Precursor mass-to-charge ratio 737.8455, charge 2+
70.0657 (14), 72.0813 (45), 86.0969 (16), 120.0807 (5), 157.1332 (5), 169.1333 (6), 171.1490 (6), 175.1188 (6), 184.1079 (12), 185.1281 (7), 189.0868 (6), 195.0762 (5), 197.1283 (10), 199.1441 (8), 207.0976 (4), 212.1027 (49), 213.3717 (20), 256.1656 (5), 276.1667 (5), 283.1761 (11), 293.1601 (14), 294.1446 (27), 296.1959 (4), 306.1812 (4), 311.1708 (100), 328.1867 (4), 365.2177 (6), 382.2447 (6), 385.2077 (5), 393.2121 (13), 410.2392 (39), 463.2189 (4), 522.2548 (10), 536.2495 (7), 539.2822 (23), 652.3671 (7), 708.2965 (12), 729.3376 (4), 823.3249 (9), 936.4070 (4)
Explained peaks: 175.1188 is y1 +R; 276.1667 is y2 +T; 536.2495 is y4 +EM; 708.2965 is y6 +GD; 823.3249 is y7 +D; 936.4070 is y8 +I; 212.1027 is b2 +NP; 311.1708 is b3 +V; 410.2392 is b4 +V; 539.2822 is b5 +E; 652.3671 is b6 +I; 195.0762 is b2-NH3; 293.1601 is b3-H2O; 294.1446 is b3-NH3; 393.2121 is b4-NH3; 522.2548 is b5-NH3; 184.1079 is a2; 283.1761 is a3; 382.2447 is a4; 729.3376 is p-NH3²⁺; 169.1333 is internal PV-CO; 171.1490 is internal VV-CO; 197.1283 is internal PV; 199.1441 is internal VV; 296.1959 is internal PVV; 328.1867 is internal VVE; 70.0657 is immonium P; 72.0813 is immonium V; 86.0969 is immonium L/I
ID: NPVVEIDGDEMTR (0.99)
Chemical formula: C60H99N17O24S
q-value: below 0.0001
From protein: Isocitrate dehydrogenase [NADP] (CNAG_03920, J9VP27)
Residues: 48-60
Organism: Cryptococcus neoformans
Precursor neutral mass: 1473.676 Da

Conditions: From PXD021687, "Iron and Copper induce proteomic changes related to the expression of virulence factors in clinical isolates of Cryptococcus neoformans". Sample source (organism): Cryptococcus neoformans VNI. Conditions of this sample: strain: clinical isolate 2807 (VNI); material: cytoplasmic protein extract of yeast cells; medium: minimal medium. Protein digestion was performed with trypsin. Instrument for these spectra: Q Exactive HF.